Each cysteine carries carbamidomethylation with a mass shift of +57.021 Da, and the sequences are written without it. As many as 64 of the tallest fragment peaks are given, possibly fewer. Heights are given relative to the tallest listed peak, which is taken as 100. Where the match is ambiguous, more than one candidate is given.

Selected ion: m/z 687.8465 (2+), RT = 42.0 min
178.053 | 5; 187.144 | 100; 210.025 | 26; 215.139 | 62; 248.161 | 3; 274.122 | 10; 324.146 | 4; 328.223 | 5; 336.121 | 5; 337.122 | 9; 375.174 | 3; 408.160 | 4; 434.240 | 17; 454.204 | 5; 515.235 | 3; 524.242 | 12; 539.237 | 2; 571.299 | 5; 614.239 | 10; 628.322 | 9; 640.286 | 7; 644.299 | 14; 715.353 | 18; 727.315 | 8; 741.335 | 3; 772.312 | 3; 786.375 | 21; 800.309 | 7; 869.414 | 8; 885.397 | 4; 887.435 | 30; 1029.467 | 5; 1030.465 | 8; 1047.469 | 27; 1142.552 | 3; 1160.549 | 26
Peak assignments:
187.144,a2
215.139,b2
248.161,y2
274.122,internal-IC
324.146,internal-HW
328.223,b3
434.240,y3
515.235,y9-18(2+)
524.242,y9(2+)
571.299,y4
628.322,y5
715.353,y6
887.435,y8
1029.467,y9-18
1047.469,y9
1142.552,y10-18
1160.549,y10
First choice: TIICTASGHWTK (very high, 99%)
Modifications: only the fixed ones
Molecular formula: C60H95N17O18S
Calculated mass: 1373.6762 Da
Mass error: +1.7 ppm
Matched intensity: 69%
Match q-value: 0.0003

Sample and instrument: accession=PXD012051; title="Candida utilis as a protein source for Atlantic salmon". In terms of species, the sample is from Salmo salar. Sample details: material: blood plasma. The protease here was trypsin. MS/MS acquired on Q Exactive.